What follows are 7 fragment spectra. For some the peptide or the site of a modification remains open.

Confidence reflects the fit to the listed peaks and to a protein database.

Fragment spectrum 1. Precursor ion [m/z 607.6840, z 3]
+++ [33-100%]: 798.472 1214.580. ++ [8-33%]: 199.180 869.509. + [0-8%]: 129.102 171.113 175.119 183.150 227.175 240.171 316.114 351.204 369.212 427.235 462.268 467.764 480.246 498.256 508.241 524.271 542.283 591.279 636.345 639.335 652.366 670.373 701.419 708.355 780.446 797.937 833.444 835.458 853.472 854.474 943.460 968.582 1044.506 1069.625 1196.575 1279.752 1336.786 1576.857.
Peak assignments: {"798.472": "y7", "199.180": "a2", "869.509": "y8", "835.458": "b8-18", "1069.625": "y10", "701.419": "y6", "227.175": "b2", "968.582": "y9", "797.937": "y15^2+", "1336.786": "y13", "652.366": "internal-PPETVK", "1576.857": "y15-18", "129.102": "y1-18", "854.474": "y16^2+", "369.212": "internal-GPIT", "171.113": "internal-VA", "853.472": "b8", "542.283": "b5", "1279.752": "y12", "524.271": "b5-18", "316.114": "internal-EEG", "639.335": "b6"}
ID: IIEEGPITVAPPETVKK [very high]
Modifications: none
Calculated monoisotopic mass: 1820.0295 Da
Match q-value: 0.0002

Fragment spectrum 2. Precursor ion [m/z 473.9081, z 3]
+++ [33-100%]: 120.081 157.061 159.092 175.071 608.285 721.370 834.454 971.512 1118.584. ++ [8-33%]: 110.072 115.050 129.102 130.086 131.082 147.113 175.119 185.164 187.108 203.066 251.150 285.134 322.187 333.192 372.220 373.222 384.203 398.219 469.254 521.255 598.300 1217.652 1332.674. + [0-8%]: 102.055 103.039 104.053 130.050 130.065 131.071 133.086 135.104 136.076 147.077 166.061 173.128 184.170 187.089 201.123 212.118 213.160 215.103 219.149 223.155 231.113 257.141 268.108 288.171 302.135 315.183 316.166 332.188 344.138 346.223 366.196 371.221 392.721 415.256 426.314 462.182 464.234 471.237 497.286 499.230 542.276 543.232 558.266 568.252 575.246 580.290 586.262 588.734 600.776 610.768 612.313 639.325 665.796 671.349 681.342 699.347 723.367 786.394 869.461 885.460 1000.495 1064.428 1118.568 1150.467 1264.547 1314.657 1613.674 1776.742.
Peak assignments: {"971.512": "y8", "834.454": "y7", "721.370": "y6", "159.092": "W immonium", "175.071": "a2", "1118.584": "y9", "120.081": "F immonium", "608.285": "y5", "333.192": "y2", "203.066": "b2", "285.134": "internal-FH", "110.072": "H immonium", "384.203": "internal-VFH", "1332.674": "y11", "1217.652": "y10", "147.113": "y1", "398.219": "internal-FHL", "129.102": "y1-18", "130.086": "y1-17", "521.255": "y4", "187.108": "internal-DV-28", "251.150": "internal-HL", "499.230": "internal-DVFH", "586.262": "b5", "257.141": "internal-FH-28", "497.286": "internal-VFHL", "464.234": "y3", "699.347": "b6", "223.155": "internal-HL-28", "302.135": "b3", "316.166": "y2-17", "558.266": "a5", "215.103": "internal-DV", "462.182": "internal-SGMW", "1314.657": "y11-18", "568.252": "b5-18", "681.342": "b6-18", "104.053": "M immonium", "671.349": "a6", "173.128": "internal-LS-28", "201.123": "internal-LS", "315.183": "y2-18"}
ID: SDVFHLLSGMWK [very high]
Modifications: none
Calculated monoisotopic mass: 1418.7017 Da
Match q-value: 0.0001

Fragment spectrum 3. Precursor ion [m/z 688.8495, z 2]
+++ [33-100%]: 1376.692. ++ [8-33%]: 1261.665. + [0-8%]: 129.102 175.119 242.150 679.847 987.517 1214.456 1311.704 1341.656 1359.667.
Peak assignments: {"1376.692": "parent", "1261.665": "y11", "175.119": "y1", "679.847": "parent-18^2+"}
ID: DRGPYSAEQVVR [low]

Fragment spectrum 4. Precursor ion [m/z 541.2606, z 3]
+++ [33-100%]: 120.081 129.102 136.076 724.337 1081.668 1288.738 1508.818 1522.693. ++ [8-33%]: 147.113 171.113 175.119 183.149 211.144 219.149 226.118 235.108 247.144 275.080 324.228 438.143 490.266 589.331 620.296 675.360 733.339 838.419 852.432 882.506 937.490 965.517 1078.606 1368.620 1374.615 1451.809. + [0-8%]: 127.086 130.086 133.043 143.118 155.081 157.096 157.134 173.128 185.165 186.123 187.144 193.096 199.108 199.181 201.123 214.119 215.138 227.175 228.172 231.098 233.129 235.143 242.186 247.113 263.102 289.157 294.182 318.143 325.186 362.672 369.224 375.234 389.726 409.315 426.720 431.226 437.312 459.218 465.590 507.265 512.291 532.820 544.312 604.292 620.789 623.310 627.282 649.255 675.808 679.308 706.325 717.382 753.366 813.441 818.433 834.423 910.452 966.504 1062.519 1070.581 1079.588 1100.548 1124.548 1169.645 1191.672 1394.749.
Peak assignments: {"136.076": "Y immonium", "120.081": "F immonium", "219.149": "a2", "838.419": "y6", "175.119": "y1", "1374.615": "y10", "247.144": "b2", "937.490": "y7", "438.143": "internal-C[Carbamidomethyl]NY", "675.360": "y5", "512.291": "y4", "133.043": "C(cam) immonium", "1100.548": "y8", "375.234": "y3", "679.308": "y10-17^2+"}
ID: FVC[Carbamidomethyl]NYVYYHSLR as its M+1 isotope [high]
Modifications: carbamidomethylation on C3
Calculated monoisotopic mass: 1619.7555 Da

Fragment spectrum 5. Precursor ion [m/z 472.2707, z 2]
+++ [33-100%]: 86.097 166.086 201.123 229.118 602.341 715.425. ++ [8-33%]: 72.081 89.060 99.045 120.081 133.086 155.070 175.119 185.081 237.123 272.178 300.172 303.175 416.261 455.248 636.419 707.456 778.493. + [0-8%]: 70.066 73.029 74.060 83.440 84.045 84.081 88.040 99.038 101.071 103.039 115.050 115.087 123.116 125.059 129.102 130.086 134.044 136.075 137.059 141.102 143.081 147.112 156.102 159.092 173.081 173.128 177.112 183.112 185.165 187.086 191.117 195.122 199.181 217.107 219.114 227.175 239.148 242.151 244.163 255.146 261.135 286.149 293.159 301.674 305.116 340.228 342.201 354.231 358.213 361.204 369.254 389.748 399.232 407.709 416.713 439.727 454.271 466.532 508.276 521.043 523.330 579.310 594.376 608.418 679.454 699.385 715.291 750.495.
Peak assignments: {"201.123": "a2", "602.341": "y4", "86.097": "L/I immonium", "715.425": "y5", "229.118": "b2", "416.261": "y3", "175.119": "y1", "303.175": "y2", "272.178": "internal-IW-28", "300.172": "internal-IW", "159.092": "W immonium", "286.149": "y2-17", "342.201": "b3", "358.213": "y5^2+", "199.181": "internal-II-28", "399.232": "y3-17", "293.159": "y4-17^2+", "88.040": "a1", "242.151": "internal-LQ", "84.045": "Q-17 immonium", "101.071": "Q immonium", "301.674": "y4^2+", "227.175": "internal-II"}
ID: DIIWLQR [moderate]

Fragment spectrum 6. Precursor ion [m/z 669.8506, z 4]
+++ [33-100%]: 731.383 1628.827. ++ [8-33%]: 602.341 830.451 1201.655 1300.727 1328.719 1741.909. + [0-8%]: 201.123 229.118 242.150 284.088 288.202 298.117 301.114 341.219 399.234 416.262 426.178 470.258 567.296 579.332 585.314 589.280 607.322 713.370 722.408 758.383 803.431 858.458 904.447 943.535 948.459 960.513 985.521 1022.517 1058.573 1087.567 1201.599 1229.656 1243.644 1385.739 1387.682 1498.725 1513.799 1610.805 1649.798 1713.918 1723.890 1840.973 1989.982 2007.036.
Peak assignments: no ion series assigned
ID: not identified

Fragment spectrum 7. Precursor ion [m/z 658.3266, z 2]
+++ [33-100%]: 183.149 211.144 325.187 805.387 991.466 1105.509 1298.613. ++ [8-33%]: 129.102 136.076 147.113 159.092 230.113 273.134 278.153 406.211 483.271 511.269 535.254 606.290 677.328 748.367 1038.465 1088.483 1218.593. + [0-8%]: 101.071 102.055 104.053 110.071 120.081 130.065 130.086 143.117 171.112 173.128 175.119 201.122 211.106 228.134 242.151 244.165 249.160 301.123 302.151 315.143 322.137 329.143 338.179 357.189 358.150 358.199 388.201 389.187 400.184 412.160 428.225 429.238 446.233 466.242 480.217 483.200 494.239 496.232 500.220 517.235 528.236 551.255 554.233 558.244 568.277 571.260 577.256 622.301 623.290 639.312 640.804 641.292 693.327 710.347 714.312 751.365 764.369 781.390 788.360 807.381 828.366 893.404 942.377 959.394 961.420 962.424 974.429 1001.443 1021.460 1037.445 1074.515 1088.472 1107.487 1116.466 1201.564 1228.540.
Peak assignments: no ion series assigned
ID: unknown

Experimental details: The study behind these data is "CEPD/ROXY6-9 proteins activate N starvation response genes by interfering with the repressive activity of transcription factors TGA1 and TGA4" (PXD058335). Sample: Arabidopsis thaliana. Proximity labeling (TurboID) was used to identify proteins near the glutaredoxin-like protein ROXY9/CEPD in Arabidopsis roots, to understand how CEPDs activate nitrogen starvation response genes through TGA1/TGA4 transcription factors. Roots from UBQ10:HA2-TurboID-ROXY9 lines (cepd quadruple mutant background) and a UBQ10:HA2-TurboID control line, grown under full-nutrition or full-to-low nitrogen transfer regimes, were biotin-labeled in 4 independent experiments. Enzyme: trypsin. What were the spectra measured on? Q Exactive HF. Note that fragments of known charge are reported as if singly charged.